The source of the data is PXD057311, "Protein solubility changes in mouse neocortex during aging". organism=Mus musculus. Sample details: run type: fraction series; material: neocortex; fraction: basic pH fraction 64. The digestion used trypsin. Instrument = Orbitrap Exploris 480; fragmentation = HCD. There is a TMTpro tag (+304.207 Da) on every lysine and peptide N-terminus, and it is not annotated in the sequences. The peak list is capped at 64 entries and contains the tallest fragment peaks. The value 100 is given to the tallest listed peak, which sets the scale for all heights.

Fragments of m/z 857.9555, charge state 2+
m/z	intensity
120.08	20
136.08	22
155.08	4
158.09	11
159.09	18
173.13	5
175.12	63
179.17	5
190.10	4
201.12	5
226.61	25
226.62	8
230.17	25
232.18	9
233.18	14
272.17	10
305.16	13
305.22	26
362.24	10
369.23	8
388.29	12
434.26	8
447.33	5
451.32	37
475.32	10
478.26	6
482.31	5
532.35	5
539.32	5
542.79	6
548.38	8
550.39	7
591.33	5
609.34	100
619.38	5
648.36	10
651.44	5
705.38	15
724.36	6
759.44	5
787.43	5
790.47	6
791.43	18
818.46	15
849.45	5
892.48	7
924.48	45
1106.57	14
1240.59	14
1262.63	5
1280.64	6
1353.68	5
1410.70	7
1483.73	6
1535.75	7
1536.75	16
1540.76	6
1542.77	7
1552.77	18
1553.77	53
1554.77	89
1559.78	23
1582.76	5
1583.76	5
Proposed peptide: GLGSGDTVDSSIFR
How sure: very high, 99%
Modified residues: only the fixed ones; Chemical formula: C67[13C]7H120N18[15N]2O26; Calculated mass: 1713.8858 Da; Intensity explained: 41%; Backbone bonds with an ion: 10 of 13; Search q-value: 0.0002; Observed mass: 1713.896 Da; Order not shown by the fragments: G5-D6, I12-F13
Peak identities: [(120.08, "imm. F"), (158.09, "y1-NH3"), (175.12, "y1"), (305.16, "y2-NH3"), (305.22, "tag ion"), (362.24, "b1"), (447.33, "a2"), (475.32, "b2"), (532.35, "b3"), (591.33, "y5-H2O"), (609.34, "y5"), (619.38, "b4"), (724.36, "y6"), (791.43, "b6"), (892.48, "b7"), (924.48, "y8"), (1106.57, "b9"), (1240.59, "y12"), (1262.63, "b11-H2O"), (1280.64, "b11"), (1353.68, "y13")]